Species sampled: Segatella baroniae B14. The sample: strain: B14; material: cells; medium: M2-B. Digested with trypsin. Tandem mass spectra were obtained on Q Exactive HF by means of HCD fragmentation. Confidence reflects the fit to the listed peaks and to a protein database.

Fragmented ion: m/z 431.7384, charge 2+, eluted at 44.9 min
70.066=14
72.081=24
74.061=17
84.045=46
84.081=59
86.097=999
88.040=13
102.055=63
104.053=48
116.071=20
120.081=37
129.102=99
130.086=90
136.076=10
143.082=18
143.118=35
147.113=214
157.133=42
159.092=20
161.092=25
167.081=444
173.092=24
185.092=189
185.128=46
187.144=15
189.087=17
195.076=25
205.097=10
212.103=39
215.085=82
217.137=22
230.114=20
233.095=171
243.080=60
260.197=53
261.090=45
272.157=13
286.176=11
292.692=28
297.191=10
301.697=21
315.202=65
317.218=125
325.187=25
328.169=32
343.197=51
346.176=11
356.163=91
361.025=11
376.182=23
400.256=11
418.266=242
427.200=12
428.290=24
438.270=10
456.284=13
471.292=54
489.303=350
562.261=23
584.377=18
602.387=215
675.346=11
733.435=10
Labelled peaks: 147.113 y1; 260.197 y2; 317.218 y3; 418.266 y4; 489.303 y5; 602.387 y6; 301.697 y6++; 261.090 b2; 129.102 y1-H2O; 130.086 y1-NH3; 400.256 y4-H2O; 471.292 y5-H2O; 584.377 y6-H2O; 292.692 y6-H2O++; 243.080 b2-H2O; 356.163 b3-H2O; 427.200 b4-H2O; 102.055 a1; 233.095 a2; 346.176 a3; 157.133 int(LA-CO); 173.092 int(AT); 185.128 int(LA); 212.103 int(ATG-H2O); 230.114 int(ATG); 286.176 int(LAT); 343.197 int(LATG); 74.061 T immonium; 84.045 E-H2O immonium; 84.081 K-NH3 immonium; 86.097 L/I immonium; 104.053 M immonium
Suggested sequence: EMLATGIK, confident
Mods: none | Molecular formula: C37H67N9O12S | Precursor mass error: -0.9 ppm | Order not shown by the fragments: E1-M2